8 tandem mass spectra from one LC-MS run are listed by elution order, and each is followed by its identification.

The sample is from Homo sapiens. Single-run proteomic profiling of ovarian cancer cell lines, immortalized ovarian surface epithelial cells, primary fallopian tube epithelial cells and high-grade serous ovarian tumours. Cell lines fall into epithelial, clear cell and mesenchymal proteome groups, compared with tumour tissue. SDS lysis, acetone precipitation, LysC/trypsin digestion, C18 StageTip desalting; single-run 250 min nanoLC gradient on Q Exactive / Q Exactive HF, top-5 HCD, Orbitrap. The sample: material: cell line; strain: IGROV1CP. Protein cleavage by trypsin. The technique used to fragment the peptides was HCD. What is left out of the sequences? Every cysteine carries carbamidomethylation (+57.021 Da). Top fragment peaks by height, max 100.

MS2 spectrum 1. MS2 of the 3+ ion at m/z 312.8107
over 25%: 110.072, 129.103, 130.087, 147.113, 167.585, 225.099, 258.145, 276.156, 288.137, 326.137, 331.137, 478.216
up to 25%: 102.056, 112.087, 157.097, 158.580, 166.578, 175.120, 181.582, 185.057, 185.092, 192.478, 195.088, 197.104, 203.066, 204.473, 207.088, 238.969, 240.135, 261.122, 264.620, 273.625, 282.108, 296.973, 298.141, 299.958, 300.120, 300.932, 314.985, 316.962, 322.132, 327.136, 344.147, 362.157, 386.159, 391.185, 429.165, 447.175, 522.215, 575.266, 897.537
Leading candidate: HSHPSDEK 99%
Matched peaks: 147.113: y1; 276.156: y2; 391.185: y3; 478.216: y4; 575.266: y5; 288.137: y5^2; 225.099: b2; 362.157: b3; 181.582: b3^2; 273.625: b5^2; 331.137: b6^2; 129.103: y1-H2O; 130.087: y1-NH3; 258.145: y2-H2O; 207.088: b2-H2O; 344.147: b3-H2O; 264.620: b5-H2O^2; 322.132: b6-H2O^2; 197.104: a2; 157.097: internal PS-CO; 185.057: internal SD-H2O; 185.092: internal PS; 203.066: internal SD; 282.108: internal PSD-H2O; 300.120: internal PSD; 429.165: internal PSDE; 102.056: imm(E); 110.072: imm(H)

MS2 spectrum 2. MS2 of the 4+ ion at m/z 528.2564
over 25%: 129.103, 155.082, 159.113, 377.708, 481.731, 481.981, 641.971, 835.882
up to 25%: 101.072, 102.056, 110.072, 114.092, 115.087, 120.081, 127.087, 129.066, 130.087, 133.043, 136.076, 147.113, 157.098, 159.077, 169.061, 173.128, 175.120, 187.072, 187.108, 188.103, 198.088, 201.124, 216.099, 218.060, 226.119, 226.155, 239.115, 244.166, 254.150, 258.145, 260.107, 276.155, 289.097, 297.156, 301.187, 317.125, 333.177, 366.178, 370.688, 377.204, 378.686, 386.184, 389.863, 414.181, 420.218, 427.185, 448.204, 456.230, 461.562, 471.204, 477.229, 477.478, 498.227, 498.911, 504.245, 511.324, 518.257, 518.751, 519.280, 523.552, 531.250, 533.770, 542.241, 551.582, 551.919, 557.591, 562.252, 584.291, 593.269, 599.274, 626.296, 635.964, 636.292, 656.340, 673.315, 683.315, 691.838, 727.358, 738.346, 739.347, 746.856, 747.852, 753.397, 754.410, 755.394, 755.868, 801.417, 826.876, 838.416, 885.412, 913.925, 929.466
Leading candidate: SVPGVCGASQTHQKPQN(+0.98)GEK 98%
Matched peaks: 147.113: y1; 276.155: y2; 333.177: y3; 448.204: y4; 673.315: y6; 801.417: y7; 929.466: y8; 533.770: y9^2; 584.291: y10^2; 389.863: y10^3; 691.838: y12^2; 461.562: y12^3; 727.358: y13^2; 755.868: y14^2; 504.245: y14^3; 835.882: y15^2; 557.591: y15^3; 885.412: y16^2; 913.925: y17^2; 641.971: y18^3; 481.731: y18^4; 187.108: b2; 129.103: y1-H2O; 130.087: y1-NH3; 258.145: y2-H2O; 456.230: y8-H2O^2; 683.315: y12-NH3^2; 746.856: y14-H2O^2; 826.876: y15-H2O^2; 159.113: a2; 198.088: internal GAS-H2O; 216.099: internal GAS; 254.150: internal VPG; 289.097: internal CGA; 414.181: internal PGVC; 471.204: internal PGVCG; 542.241: internal PGVCGA; 101.072: imm(Q); 102.056: imm(E); 110.072: imm(H); 133.043: imm(C(cam)); 481.981: y18^4 M+1

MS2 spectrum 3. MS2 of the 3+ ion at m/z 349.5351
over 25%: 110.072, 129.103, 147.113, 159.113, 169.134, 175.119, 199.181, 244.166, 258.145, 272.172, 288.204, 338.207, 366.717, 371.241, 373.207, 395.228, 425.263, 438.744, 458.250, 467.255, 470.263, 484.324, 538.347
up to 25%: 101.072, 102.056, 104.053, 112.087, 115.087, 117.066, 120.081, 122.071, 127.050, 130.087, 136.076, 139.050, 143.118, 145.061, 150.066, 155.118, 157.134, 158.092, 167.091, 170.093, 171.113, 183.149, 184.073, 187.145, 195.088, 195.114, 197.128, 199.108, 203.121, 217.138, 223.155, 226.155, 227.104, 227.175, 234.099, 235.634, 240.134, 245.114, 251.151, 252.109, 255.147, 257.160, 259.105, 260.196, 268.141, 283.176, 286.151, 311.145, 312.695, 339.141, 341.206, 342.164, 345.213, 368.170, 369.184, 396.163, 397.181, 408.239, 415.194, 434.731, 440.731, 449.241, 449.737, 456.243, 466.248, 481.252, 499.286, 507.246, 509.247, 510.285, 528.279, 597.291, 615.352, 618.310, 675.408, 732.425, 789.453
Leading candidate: LGSGGHLHLR 99%
Matched peaks: 175.119: y1; 288.204: y2; 425.263: y3; 538.347: y4; 675.408: y5; 338.207: y5^2; 732.425: y6; 366.717: y6^2; 789.453: y7; 395.228: y7^2; 438.744: y8^2; 467.255: y9^2; 171.113: b2; 258.145: b3; 509.247: b6; 158.092: y1-NH3; 408.239: y3-NH3; 458.250: y9-H2O^2; 240.134: b3-H2O; 143.118: a2; 481.252: a6; 117.066: internal GS-CO; 127.050: internal GS-H2O; 145.061: internal GS; 167.091: internal GH-CO; 195.088: internal GH; 223.155: internal HL-CO; 251.151: internal HL; 252.109: internal GGH; 259.105: internal GSGG; 339.141: internal SGGH; 110.072: imm(H); 112.087: imm(R-NH3)

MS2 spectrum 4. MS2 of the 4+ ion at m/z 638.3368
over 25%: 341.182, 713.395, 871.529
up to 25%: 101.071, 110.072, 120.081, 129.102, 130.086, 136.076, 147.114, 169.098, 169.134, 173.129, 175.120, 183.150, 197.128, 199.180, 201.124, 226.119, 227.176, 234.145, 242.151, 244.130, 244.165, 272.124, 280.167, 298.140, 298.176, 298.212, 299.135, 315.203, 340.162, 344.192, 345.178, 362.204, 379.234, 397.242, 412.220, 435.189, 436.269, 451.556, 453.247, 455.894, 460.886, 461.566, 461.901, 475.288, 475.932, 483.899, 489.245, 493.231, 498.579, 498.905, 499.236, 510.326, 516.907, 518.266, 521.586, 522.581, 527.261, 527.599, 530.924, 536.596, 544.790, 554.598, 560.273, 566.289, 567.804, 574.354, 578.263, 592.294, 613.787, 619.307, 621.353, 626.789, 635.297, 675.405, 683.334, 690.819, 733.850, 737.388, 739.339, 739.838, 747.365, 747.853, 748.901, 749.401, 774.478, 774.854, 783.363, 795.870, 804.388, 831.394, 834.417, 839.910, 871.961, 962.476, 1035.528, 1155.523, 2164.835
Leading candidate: IPQNPSPHTHQQQNAPVTVIQSK via the M+1 peak 90%
Matched peaks: 147.114: y1; 234.145: y2; 362.204: y3; 475.288: y4; 574.354: y5; 675.405: y6; 774.478: y7; 871.529: y8; 436.269: y8^2; 453.247: b4; 619.307: b11^2; 683.334: b12^2; 455.894: b12^3; 747.365: b13^2; 498.579: b13^3; 804.388: b14^2; 536.596: b14^3; 839.910: b15^2; 560.273: b15^3; 129.102: y1-H2O; 130.086: y1-NH3; 344.192: y3-H2O; 345.178: y3-NH3; 795.870: b14-NH3^2; 831.394: b15-NH3^2; 183.150: a2; 280.167: internal PVT-H2O; 298.176: internal PVT; 299.135: internal NPS; 340.162: internal PQN; 397.242: internal PVTV; 510.326: internal PVTVI; 101.071: imm(Q); 110.072: imm(H)

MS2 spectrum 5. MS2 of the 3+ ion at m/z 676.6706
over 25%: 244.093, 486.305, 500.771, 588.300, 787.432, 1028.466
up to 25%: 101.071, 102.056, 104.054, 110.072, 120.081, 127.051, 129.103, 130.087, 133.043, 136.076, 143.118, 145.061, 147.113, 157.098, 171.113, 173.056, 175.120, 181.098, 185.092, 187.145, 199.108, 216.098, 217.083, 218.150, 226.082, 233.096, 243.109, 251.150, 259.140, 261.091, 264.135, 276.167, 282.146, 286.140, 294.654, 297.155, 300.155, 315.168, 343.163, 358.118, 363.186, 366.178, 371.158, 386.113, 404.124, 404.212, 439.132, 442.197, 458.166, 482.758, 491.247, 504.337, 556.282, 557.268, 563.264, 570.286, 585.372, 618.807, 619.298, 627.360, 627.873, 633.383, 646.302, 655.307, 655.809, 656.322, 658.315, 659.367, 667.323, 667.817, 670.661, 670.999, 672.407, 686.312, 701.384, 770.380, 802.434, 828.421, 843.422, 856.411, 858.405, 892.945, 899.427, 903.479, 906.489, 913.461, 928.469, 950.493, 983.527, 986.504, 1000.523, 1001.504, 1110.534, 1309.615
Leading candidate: GDAVGRVDEEPTTLPSGEAK 99%
Matched peaks: 147.113: y1; 218.150: y2; 404.212: y4; 491.247: y5; 588.300: y6; 294.654: y6^2; 701.384: y7; 802.434: y8; 903.479: y9; 1000.523: y10; 500.771: y10^2; 843.422: y16^2; 892.945: y17^2; 928.469: y18^2; 173.056: b2; 244.093: b3; 343.163: b4; 556.282: b6; 770.380: b8; 899.427: b9; 1028.466: b10; 563.264: b11^2; 129.103: y1-H2O; 130.087: y1-NH3; 570.286: y6-H2O; 286.140: y6-NH3^2; 226.082: b3-H2O; 1309.615: b13-H2O; 655.307: b13-H2O^2; 145.061: a2; 216.098: a3; 315.168: a4; 670.661: precursor-H2O^3; 670.999: precursor-NH3^3; 143.118: internal AV-CO; 157.098: internal VG; 171.113: internal AV; 181.098: internal PT-H2O; 185.092: internal PS; 199.108: internal PT; 282.146: internal PTT-H2O; 300.155: internal PTT; 371.158: internal PSGE; 442.197: internal PSGEA; 102.056: imm(E); 655.809: b13-H2O^2 M+1

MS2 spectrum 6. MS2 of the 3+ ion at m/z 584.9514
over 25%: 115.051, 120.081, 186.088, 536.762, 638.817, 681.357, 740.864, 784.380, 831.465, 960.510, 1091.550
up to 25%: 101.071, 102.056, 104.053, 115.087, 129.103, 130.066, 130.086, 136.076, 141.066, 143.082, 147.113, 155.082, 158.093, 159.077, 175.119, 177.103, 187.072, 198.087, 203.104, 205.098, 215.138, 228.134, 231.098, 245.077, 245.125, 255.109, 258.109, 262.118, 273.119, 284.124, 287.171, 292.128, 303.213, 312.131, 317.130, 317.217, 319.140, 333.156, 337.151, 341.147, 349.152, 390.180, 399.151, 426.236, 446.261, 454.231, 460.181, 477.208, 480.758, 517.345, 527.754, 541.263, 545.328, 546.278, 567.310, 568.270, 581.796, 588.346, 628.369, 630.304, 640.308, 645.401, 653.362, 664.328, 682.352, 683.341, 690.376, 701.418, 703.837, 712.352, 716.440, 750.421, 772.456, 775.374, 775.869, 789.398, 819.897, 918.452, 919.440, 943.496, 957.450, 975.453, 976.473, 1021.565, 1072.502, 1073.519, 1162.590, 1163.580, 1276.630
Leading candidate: (+43.01)-AASGFNAMEDAQTLRK 99%
Matched peaks: 147.113: y1; 303.213: y2; 517.345: y4; 645.401: y5; 716.440: y6; 831.465: y7; 960.510: y8; 480.758: y8^2; 1091.550: y9; 546.278: y9^2; 1162.590: y10; 581.796: y10^2; 1276.630: y11; 638.817: y11^2; 712.352: y12^2; 740.864: y13^2; 784.380: y14^2; 819.897: y15^2; 115.051: b1; 186.088: b2; 273.119: b3; 477.208: b5; 129.103: y1-H2O; 130.086: y1-NH3; 630.304: y11-NH3^2; 703.837: y12-NH3^2; 775.374: y14-H2O^2; 775.869: y14-NH3^2; 255.109: b3-H2O; 312.131: b4-H2O; 158.093: a2; 245.125: a3; 141.066: internal AS-H2O; 159.077: internal AS; 177.103: internal GF-CO; 187.072: internal DA; 205.098: internal GF; 215.138: internal TL; 245.077: internal ED; 262.118: internal FN; 292.128: internal SGF; 317.130: internal NAM; 319.140: internal GFN; 333.156: internal FNA; 101.071: imm(Q); 102.056: imm(E); 104.053: imm(M); 120.081: imm(F)

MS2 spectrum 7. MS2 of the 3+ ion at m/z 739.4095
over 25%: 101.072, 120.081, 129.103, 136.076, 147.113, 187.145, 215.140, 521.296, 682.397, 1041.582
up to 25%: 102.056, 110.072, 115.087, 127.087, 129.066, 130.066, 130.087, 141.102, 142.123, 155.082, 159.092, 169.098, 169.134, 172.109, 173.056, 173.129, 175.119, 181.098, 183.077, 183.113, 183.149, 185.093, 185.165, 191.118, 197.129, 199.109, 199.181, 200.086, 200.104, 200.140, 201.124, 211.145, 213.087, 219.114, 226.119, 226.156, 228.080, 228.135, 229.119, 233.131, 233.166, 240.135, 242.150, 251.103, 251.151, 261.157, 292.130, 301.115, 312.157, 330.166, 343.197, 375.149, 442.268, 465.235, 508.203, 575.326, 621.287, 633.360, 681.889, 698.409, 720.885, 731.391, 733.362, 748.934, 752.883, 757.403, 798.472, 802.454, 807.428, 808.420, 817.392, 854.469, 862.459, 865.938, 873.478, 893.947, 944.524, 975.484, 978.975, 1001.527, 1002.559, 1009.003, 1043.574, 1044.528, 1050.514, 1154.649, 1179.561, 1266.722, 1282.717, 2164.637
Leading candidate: LTDYQVTLQIPAANLSANRK 98%
Matched peaks: 147.113: y1; 575.326: y5; 802.454: y7; 873.478: y8; 944.524: y9; 1041.582: y10; 521.296: y10^2; 1154.649: y11; 1282.717: y12; 698.409: y13^2; 748.934: y14^2; 798.472: y15^2; 1001.527: y18^2; 215.140: b2; 330.166: b3; 621.287: b5; 129.103: y1-H2O; 130.087: y1-NH3; 633.360: y12-NH3^2; 197.129: b2-H2O; 312.157: b3-H2O; 1044.528: b9-H2O; 187.145: a2; 240.135: internal PAA; 343.197: internal TLQ; 442.268: internal QVTL; 508.203: internal TDYQ; 101.072: imm(Q); 136.076: imm(Y)

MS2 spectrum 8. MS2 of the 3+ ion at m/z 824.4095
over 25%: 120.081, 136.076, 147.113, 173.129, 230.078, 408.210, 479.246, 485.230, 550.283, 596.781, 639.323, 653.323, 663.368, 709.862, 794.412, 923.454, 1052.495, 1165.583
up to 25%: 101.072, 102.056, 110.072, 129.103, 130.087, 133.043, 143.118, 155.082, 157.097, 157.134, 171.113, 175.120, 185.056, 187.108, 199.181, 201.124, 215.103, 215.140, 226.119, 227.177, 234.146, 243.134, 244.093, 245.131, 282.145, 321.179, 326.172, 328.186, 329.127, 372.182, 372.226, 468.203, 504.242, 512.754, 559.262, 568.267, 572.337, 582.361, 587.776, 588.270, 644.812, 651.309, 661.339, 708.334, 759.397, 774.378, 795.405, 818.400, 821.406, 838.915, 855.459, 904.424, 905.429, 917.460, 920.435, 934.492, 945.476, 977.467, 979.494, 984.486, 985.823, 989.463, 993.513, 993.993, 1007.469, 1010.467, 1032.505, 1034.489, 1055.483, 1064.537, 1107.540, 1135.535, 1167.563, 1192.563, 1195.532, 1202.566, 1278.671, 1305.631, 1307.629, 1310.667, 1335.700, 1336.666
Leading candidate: CPARPPPSGSQGLLEEMLAASSSK via the M+1 peak 90%
Matched peaks: 147.113: y1; 234.146: y2; 321.179: y3; 408.210: y4; 479.246: y5; 550.283: y6; 663.368: y7; 794.412: y8; 923.454: y9; 1052.495: y10; 1165.583: y11; 1278.671: y12; 1335.700: y13; 993.513: y20^2; 329.127: b3; 485.230: b4; 920.435: b9; 1007.469: b10; 504.242: b10^2; 1135.535: b11; 568.267: b11^2; 1192.563: b12; 596.781: b12^2; 1305.631: b13; 653.323: b13^2; 709.862: b14^2; 774.378: b15^2; 838.915: b16^2; 904.424: b17^2; 129.103: y1-H2O; 130.087: y1-NH3; 905.429: y9-H2O; 1034.489: y10-H2O; 795.405: y16-H2O^2; 984.486: y20-H2O^2; 468.203: b4-NH3; 989.463: b10-H2O; 559.262: b11-H2O^2; 587.776: b12-H2O^2; 588.270: b12-NH3^2; 644.812: b13-NH3^2; 133.043: a1; 1107.540: a11; 818.400: precursor-NH3^3; 143.118: internal GL-CO; 171.113: internal GL; 199.181: internal LL-CO; 215.140: internal LE-CO; 227.177: internal LL; 243.134: internal LE; 245.131: internal ML; 282.145: internal PPS; 101.072: imm(Q); 102.056: imm(E)